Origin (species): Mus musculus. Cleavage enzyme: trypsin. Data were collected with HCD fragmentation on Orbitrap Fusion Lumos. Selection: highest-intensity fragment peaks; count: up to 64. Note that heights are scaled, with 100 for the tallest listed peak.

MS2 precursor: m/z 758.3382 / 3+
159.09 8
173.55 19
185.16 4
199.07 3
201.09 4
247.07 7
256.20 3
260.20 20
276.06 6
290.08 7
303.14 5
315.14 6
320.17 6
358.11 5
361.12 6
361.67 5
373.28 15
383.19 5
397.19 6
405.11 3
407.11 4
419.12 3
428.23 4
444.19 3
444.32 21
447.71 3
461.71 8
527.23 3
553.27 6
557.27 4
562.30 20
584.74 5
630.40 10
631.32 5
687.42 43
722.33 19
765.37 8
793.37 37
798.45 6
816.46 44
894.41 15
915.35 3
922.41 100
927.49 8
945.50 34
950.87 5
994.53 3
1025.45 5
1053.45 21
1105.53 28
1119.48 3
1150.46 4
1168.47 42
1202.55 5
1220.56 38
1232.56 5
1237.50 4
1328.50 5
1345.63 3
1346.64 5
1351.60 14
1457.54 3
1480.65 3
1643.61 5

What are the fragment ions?
260.20 y2 +LK
373.28 y3 +L
444.32 y4 +A
630.40 y5 +W
687.42 y6 +G
816.46 y7 +E
945.50 y8 +E
1105.53 y9 +C[Carbamidomethyl]
553.27 y9²⁺
1220.56 y10 +D
1351.60 y11 +M
1480.65 y12 +E
320.17 b2 +YR
562.30 b4 +LE
722.33 b5 +C[Carbamidomethyl]
361.67 b5²⁺
793.37 b6 +A
397.19 b6²⁺
922.41 b7 +E
461.71 b7²⁺
1053.45 b8 +M
527.23 b8²⁺
1168.47 b9 +D
584.74 b9²⁺
1328.50 b10 +C[Carbamidomethyl]
1457.54 b11 +E
1643.61 b13 +EG
915.35 b14²⁺ +W
950.87 b15²⁺ +A
798.45 y7-H2O
927.49 y8-H2O
1202.55 y10-H2O
303.14 b2-NH3
1150.46 b9-H2O
765.37 a6
894.41 a7
1025.45 a8
201.09 int. AE
247.07 int. MD
276.06 int. DC[Carbamidomethyl]
290.08 int. EC[Carbamidomethyl]
315.14 int. GWA
361.12 int. EC[Carbamidomethyl]A
405.11 int. DC[Carbamidomethyl]E
407.11 int. MDC[Carbamidomethyl]
419.12 int. C[Carbamidomethyl]EE
428.23 int. GWAL
444.19 int. EGWA
159.09 imm W

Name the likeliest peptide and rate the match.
{"YRLEC[Carbamidomethyl]AEMDC[Carbamidomethyl]EEGWALLK": "99%"}

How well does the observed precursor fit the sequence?
The computed m/z is 758.3394; the error is therefore -1.5 ppm.